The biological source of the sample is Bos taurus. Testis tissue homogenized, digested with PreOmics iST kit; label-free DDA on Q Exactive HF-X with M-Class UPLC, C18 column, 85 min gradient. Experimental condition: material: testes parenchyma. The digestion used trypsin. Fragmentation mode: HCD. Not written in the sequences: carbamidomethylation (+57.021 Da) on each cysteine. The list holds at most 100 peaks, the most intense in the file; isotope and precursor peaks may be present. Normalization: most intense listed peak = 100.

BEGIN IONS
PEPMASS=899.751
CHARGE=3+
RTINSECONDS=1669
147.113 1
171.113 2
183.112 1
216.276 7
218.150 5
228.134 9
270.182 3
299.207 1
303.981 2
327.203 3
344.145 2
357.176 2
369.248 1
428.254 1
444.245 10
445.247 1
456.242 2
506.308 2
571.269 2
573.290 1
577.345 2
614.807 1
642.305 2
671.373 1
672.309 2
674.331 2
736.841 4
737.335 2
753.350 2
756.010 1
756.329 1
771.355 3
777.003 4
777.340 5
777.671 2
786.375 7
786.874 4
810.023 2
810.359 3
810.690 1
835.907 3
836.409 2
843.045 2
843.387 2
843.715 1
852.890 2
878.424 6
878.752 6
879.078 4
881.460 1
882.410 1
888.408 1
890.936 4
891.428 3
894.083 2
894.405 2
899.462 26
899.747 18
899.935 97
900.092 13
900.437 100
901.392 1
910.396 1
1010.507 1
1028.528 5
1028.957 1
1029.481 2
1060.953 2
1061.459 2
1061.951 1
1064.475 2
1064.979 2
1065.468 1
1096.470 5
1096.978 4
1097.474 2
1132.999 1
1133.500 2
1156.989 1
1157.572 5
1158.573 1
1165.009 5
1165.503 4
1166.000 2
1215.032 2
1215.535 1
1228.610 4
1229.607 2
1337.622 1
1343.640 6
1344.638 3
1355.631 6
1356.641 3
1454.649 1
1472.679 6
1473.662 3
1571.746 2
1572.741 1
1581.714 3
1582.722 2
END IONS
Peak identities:
- 852.89: y17²⁺
- 910.40: y18²⁺ +D
- 1060.95: y21²⁺ +GED
- 1096.47: y22²⁺ +A
- 1165.01: y23²⁺ +H
- 810.02: y24³⁺ +V
- 843.05: y25³⁺ +V
- 171.11: b2 +AV
- 270.18: b3 +V
- 369.25: b4 +V
- 506.31: b5 +H
- 577.35: b6 +A
- 878.42: b9 +GED
- 1581.71: b16
- 571.27: y6-NH3
- 901.39: y18-H2O²⁺
- 1028.96: y21-CH4SO²⁺
- 1064.48: y22-CH4SO²⁺
- 1133.00: y23-CH4SO²⁺
- 894.08: precursor-NH3³⁺
- 899.75: precursor³⁺
- 357.18: int. LEN
- 810.36: y24³⁺ isotope
- 810.69: y24³⁺ 2nd isotope
- 1061.46: y21²⁺ isotope
- 1064.98: y22-CH4SO²⁺ isotope
- 1096.98: y22²⁺ isotope
- 1097.47: y22²⁺ 2nd isotope
- 1133.50: y23-CH4SO²⁺ isotope
- 1165.50: y23²⁺ isotope
- 1166.00: y23²⁺ 2nd isotope
- 1582.72: b16 isotope
Shortlist:
1. AVVVHAGEDDM[Oxidation]GRGGNQASLENGNAGR - 0.90
Chemical formula: C106H173N39O42S
Bonds covered: 8 of 26
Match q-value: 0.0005
Organism: Bos taurus
Precursor neutral mass: 2696.231 Da
Order not fixed by the main ion series: A1-V2, G7-D9, M11-N16, Q17-R27
Another precursor seems to contribute: GAVVEDAEEPKTEPEAK/2 at m/z 899.94, with y1 147.11, y2 218.15, b3 228.13, b4 327.20, y4 444.25, b5 456.24, y5 573.29, b7 642.31, y6 674.33, b8 771.36, y9 1028.53, y10 1157.57, y11 1228.61, b13 1355.63, y13 1472.68, y14 1571.75